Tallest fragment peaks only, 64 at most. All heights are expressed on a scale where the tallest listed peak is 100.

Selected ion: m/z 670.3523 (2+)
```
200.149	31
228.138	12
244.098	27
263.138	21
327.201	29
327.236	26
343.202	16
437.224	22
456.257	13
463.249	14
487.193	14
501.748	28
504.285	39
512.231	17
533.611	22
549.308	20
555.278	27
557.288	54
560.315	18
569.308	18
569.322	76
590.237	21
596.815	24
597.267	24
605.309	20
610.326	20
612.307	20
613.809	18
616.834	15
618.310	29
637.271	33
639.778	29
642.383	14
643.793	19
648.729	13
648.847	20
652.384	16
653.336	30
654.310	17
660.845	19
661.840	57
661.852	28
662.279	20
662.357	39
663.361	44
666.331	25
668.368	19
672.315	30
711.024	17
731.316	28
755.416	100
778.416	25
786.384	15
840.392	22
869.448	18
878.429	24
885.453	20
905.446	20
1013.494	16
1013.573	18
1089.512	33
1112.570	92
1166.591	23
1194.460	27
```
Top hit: [Carbamidomethyl]-GIVEESVTGVHR
P(correct): 25%
Fragment matches: 228.138 is b2, 327.201 is b3, 569.322 is y5, 654.310 is b6-H2O, 661.840 is precursor-NH3^2+, 672.315 is b6, 755.416 is y7, 1013.494 is y9, 1112.570 is y10

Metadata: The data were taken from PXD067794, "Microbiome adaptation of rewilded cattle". The sample originates from Bos taurus. The sample: material: feces; setting: rewilded free-ranging herd, forest and coastal foraging; extract: microbial cell protein, in-gel tryptic digest. The digestion used trypsin. Run on timsTOF Pro.